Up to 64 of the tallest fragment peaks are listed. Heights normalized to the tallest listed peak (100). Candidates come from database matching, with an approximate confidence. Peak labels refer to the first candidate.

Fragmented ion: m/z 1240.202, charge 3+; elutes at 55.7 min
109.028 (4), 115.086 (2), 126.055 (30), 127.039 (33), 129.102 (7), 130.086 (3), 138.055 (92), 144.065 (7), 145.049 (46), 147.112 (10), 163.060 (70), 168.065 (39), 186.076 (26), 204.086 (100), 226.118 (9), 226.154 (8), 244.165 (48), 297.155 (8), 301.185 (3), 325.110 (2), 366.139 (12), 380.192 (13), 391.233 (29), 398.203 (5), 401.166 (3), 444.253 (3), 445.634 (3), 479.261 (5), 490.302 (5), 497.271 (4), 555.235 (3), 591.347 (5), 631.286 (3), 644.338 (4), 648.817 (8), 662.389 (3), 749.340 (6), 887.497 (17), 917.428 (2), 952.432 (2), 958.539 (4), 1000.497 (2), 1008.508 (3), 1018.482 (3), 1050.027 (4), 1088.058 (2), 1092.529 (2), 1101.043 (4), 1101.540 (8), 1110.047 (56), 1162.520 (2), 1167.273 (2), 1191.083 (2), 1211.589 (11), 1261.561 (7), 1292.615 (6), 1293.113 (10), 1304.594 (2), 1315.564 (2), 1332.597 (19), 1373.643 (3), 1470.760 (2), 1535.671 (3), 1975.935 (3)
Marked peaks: 129.10 = y1-H2O, 130.09 = y1-NH3, 138.06 = oxonium HexNAc fragment, 144.07 = oxonium HexNAc fragment, 147.11 = y1, 168.07 = oxonium HexNAc-2H2O, 186.08 = oxonium HexNAc-H2O, 204.09 = oxonium HexNAc, 226.12 = int(PQ), 226.15 = y2-H2O, 244.17 = y2, 297.16 = int(APQ), 366.14 = oxonium HexHexNAc, 391.23 = y3, 398.20 = int(PQAT), 444.25 = y8++, 490.30 = y4, 497.27 = int(PQATV), 591.35 = y5, 644.34 = int(PQATVF), 662.39 = y6, 887.50 = y8, 958.54 = y9, 1008.51 = Y0++, 1110.05 = Y1++, 1211.59 = Y2++, 1292.62 = Y3++, 1293.11 = Y3++ isotope, 1373.64 = Y4++, 1470.76 = y14
Putative peptide: RSN(+1702.58)STPATNEAPQATVFPK (prob. 0.90)
Modified residues: an N-glycan of composition HexNAc2Hex8 on N3
Monoisotopic mass: 3717.5886 Da
Cleavages seen: 9 of 18
Taxon: Mus musculus
Precursor neutral mass: 3717.584 Da

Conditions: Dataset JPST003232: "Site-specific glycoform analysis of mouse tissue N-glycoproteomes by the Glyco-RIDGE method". The sample is from Mus musculus. Sample details: material: spleen. For digestion, trypsin was used. For these measurements the instrument was LTQ Orbitrap Velos.